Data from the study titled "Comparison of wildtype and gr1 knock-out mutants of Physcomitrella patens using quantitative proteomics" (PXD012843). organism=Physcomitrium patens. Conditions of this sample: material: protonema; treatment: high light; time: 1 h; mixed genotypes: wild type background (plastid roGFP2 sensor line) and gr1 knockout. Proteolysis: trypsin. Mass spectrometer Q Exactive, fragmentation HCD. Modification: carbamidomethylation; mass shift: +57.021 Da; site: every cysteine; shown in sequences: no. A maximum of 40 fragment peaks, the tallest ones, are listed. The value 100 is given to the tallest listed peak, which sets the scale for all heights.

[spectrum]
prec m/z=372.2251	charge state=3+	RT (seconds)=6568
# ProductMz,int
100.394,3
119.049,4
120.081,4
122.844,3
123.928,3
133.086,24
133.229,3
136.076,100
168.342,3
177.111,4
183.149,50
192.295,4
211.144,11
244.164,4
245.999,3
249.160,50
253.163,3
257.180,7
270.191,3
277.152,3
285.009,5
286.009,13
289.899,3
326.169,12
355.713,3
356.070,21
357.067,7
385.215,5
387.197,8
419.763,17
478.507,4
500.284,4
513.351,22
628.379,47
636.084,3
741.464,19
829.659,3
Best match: YLPIDLRPK [fairly high] or YIPIDLRPK [very low]
These differ only by I and L, which have the same mass.
Theoretical neutral mass: 1113.6546 Da
Precursor mass error: -1.0 ppm
Matched intensity: 71%
Cleavages seen: 5 of 8
Residues the ladder does not order: Y1-L2, L6-R7, P8-K9
Ions assigned, assuming the first:
- 244.16: y2
- 513.35: y4
- 257.18: y4²⁺
- 628.38: y5
- 741.46: y6
- 419.76: y7²⁺
- 277.15: b2
- 249.16: a2
- 183.15: LP-CO internal
- 211.14: LP internal
- 270.19: LR internal
- 326.17: PID internal
- 136.08: imm(Y)